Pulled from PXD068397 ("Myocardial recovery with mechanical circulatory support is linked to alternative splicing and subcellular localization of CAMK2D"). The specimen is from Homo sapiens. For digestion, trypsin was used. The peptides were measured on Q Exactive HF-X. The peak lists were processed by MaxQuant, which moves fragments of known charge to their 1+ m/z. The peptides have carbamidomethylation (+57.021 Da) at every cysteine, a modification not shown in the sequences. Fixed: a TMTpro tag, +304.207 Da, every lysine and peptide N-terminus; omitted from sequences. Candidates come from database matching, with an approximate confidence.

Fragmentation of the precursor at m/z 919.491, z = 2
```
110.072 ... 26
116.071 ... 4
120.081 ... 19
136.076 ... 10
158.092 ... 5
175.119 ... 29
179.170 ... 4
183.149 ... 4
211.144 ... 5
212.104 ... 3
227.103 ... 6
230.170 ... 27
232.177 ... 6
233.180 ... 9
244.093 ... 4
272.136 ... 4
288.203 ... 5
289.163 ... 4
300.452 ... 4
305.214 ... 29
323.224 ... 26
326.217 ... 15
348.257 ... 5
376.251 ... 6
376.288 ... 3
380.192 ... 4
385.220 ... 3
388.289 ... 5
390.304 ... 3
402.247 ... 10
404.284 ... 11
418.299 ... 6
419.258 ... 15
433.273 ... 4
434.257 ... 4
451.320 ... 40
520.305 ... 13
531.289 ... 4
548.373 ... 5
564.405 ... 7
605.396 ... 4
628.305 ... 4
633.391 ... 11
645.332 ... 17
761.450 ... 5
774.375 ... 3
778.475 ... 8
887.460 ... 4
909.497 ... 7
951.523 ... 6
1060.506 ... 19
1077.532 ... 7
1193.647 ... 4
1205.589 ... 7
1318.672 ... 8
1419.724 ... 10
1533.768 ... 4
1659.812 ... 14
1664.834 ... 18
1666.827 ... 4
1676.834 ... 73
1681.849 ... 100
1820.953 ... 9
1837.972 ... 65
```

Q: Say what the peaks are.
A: 175.119 y1 +R, 289.163 y2 +N, 402.247 y3 +L, 531.289 y4 +E, 645.332 y5 +N, 774.375 y6 +E, 887.460 y7 +L, 1077.532 y8 +W[Trp->Kynurenin], 1205.589 y9 +Q, 1318.672 y10 +I, 1419.724 y11 +T, 419.258 b1 +N, 520.305 b2 +T, 633.391 b3 +I, 761.450 b4 +Q, 951.523 b5 +W[Trp->Kynurenin], 1193.647 b7 +LE, 158.092 y1-NH3, 272.136 y2-NH3, 385.220 y3-NH3, 628.305 y5-NH3, 1060.506 y8-NH3, 605.396 a3, 1837.972 prec, 305.214 cleaved tag

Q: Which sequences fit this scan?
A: NTIQW[Trp->Kynurenin]LENELNR - highly likely, 90%

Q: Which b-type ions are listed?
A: b1, b2, b3, b4, b5 and b7.

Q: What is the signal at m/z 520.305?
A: The ion at m/z 520.305 is b2, corresponding to the first 2 residues (NT), charge 1+.